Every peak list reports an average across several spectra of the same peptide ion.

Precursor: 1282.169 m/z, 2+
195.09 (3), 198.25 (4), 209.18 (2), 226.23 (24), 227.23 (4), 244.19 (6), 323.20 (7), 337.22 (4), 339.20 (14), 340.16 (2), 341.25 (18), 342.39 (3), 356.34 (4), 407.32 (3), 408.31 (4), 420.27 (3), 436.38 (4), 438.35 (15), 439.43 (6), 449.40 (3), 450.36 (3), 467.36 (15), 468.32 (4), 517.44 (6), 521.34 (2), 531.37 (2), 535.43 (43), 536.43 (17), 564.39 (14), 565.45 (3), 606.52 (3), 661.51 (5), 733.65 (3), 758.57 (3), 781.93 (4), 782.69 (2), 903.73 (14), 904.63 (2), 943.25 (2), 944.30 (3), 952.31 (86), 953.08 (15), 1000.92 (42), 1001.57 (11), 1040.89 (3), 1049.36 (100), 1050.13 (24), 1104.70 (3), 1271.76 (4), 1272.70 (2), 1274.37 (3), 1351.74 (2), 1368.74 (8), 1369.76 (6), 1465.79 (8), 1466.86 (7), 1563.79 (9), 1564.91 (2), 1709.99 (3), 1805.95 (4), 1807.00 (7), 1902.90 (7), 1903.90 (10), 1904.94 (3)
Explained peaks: y19 2+ 1049.36, y17 2+ 952.31, y5 535.43, y18 2+ 1000.92, b2 226.23, y3 341.25, y4 438.35, b4 467.36, y16 2+ 903.73, b5 564.39, b3 339.20, y17 iso1 1903.90, y3-H2O 323.20, y17 1902.90, y5-H2O 517.44, y2 244.19, b6 661.51, y16 1805.95, b4 iso1 468.32, a2 198.25, b7 758.57, b4-NH3 450.36, y4-H2O 420.27, y6 606.52, b5 iso1 565.45, b4-H2O 449.40, b2-NH3 209.18
Call: PQIQPPPPPTQTQQYQQAPPPPK (0.99)
Intensity explained: 70%; Residues the ladder does not order: P1-Q2, P8-Q17, P22-K23

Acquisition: The specimen is from Zea mays. The technique used to fragment the peptides was HCD. MS2 resolution: low (0.5 m/z tolerance).